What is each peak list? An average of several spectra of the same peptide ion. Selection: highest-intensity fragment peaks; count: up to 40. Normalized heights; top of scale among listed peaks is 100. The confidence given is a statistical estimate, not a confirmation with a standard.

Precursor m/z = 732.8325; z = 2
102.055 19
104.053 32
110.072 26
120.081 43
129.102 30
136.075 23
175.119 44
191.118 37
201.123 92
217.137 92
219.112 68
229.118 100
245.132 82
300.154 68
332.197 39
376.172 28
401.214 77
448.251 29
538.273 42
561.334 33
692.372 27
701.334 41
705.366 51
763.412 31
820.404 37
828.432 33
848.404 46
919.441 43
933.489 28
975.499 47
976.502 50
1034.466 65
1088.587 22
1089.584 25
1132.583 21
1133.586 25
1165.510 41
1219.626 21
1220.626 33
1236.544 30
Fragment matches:
102.06: imm(E)
104.05: imm(M)
110.07: imm(H)
120.08: imm(F)
136.08: imm(Y)
175.12: y1
191.12: internal AF-CO
201.12: a2
219.11: internal AF
229.12: b2
300.15: b3
401.21: y3
538.27: y4
701.33: y5
848.40: y6
919.44: y7
1034.47: y8
1165.51: y9
1236.54: y10
Putative IDs:
- DLAMDAFYHPER, very strong
Cleavages seen: 9 of 11
Protein: Putative xanthine dehydrogenase molybdenum-binding subunit XdhA (xdhA, Q46799)
Protein positions: 575-586
Order not shown by the fragments: D1-L2, P10-E11

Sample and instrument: Taxon: Escherichia coli. The fragmentation method was HCD.